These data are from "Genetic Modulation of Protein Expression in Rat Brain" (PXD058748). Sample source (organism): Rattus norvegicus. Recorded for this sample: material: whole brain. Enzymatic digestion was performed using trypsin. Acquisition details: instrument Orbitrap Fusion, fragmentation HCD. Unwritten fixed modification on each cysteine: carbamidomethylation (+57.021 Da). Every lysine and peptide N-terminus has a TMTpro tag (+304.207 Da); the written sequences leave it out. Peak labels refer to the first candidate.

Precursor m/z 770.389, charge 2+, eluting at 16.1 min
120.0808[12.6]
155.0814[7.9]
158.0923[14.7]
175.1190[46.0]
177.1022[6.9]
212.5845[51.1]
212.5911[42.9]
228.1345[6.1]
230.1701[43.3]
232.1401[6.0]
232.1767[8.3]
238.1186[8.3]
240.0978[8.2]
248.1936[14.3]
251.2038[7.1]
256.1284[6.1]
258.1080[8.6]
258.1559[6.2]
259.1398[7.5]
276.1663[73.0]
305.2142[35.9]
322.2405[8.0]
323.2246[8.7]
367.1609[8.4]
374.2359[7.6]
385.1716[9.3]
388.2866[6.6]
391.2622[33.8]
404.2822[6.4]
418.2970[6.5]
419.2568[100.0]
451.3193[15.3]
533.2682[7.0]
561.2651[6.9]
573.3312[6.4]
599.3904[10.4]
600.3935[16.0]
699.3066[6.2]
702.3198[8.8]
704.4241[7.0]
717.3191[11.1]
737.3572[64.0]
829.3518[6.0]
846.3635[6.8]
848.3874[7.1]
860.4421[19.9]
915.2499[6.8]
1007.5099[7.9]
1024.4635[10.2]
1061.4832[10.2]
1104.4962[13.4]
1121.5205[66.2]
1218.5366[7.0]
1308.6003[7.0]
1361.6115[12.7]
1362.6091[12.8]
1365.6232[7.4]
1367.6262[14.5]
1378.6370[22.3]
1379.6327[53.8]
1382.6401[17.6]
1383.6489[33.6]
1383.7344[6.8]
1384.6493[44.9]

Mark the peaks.
* 175.1190 = y1
* 276.1663 = y2
* 533.2682 = y4
* 737.3572 = y6
* 1024.4635 = y9
* 1121.5205 = y10
* 561.2651 = y10^2
* 419.2568 = b1
* 573.3312 = b3
* 860.4421 = b6
* 1007.5099 = b7
* 158.0923 = y1-17
* 258.1559 = y2-18
* 259.1398 = y2-17
* 848.3874 = y7-18
* 1104.4962 = y10-17
* 391.2622 = a1
* 155.0814 = internal PG
* 238.1186 = internal PGT-18
* 240.0978 = internal QE-18
* 256.1284 = internal PGT
* 258.1080 = internal QE
* 385.1716 = internal PGTE
* 120.0808 = imm. F
* 305.2142 = tag ion

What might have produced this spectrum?
1. NPGTEGFQETR [99%]

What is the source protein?
Unc-79 homolog, NALCN channel complex subunit (Unc79, A0A8I5ZNV0), residues 1642 to 1652 (not unique: other genes encoding it, 1).

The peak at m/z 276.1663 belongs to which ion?
Ion: y2. m/z: 276.1663. Corresponds to the last 2 residues (TR), charge 1+.

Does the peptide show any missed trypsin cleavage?
No missed cleavages.